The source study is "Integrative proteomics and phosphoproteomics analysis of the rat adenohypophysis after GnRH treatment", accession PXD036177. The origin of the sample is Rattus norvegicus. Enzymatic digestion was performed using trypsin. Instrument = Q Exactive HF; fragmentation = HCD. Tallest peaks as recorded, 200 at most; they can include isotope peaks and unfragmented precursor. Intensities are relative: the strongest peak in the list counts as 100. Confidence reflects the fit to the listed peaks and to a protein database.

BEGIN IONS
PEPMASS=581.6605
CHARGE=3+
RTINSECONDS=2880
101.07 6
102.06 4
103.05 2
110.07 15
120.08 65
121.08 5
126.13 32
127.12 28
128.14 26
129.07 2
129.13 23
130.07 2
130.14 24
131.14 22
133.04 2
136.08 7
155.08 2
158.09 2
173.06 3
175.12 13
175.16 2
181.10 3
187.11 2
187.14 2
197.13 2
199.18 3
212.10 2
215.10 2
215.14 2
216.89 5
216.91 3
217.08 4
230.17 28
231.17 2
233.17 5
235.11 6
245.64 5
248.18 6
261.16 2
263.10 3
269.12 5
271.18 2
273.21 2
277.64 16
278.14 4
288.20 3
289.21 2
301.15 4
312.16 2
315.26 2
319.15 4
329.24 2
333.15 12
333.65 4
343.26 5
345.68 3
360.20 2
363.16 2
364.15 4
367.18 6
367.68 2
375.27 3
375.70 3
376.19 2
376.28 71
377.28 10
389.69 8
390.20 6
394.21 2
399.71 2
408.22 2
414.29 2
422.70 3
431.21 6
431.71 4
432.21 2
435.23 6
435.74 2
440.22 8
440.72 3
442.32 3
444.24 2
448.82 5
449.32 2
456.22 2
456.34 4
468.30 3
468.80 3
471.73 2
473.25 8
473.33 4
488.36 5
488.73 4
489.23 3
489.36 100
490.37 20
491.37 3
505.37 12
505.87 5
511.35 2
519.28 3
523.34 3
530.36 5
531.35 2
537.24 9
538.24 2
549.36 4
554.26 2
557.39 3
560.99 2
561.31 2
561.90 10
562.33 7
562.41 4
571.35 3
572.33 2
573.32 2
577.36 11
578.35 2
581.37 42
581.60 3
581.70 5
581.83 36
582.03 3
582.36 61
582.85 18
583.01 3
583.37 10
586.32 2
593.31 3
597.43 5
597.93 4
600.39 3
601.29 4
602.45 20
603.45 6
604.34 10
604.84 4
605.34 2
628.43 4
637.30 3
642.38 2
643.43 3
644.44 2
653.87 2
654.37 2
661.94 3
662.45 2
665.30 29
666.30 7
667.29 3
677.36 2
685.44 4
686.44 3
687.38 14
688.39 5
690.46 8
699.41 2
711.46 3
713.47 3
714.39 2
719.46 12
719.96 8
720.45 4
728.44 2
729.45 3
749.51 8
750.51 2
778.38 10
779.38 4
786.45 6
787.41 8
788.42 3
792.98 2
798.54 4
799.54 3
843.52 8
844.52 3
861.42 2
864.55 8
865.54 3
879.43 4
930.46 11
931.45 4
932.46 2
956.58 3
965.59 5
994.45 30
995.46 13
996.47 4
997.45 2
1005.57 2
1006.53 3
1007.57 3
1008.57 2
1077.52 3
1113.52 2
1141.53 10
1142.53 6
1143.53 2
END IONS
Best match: [TMT6plex]-C[Carbamidomethyl]M[Oxidation]QLTDFILK[TMT6plex] 0.99
Elemental formula: C72[13C]8H133N15[15N]2O21S2
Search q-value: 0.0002
Observed mass: 1741.960 Da
Residues the ladder does not order: none
What each peak is:
y1 376.28
y2 489.36
y3 602.45
y4 749.51
y5 864.55
y6 965.59
b1 390.20
b2 537.24
b3 665.30
b4 778.38
b5 879.43
b6 994.45
b7 1141.53
b5-H2O 861.42
b6-CH4SO 930.46
a3 637.30
a7 1113.52
int LT-CO 187.14
int LT-H2O 197.13
int LT 215.14
int TD 217.08
int FI-CO 233.17
int DF-CO 235.11
int FI 261.16
int DF 263.10
int TDF 364.15
int DFI 376.19
Q immonium 101.07
F immonium 120.08
C(cam) immonium 133.04
cleaved tag 230.17
reporter 126.13
reporter 127.12
reporter 128.14
reporter 129.13
reporter 130.14
reporter 131.14
F immonium iso1 121.08
cleaved tag iso1 231.17
y1 iso1 377.28
y2 iso1 490.37
y2 iso2 491.37
b2 iso1 538.24
y3 iso1 603.45
b3 iso1 666.30
y4 iso1 750.51
b4 iso1 779.38
b6 iso1 995.46
b6 iso2 996.47
b7 iso1 1142.53
b7 iso2 1143.53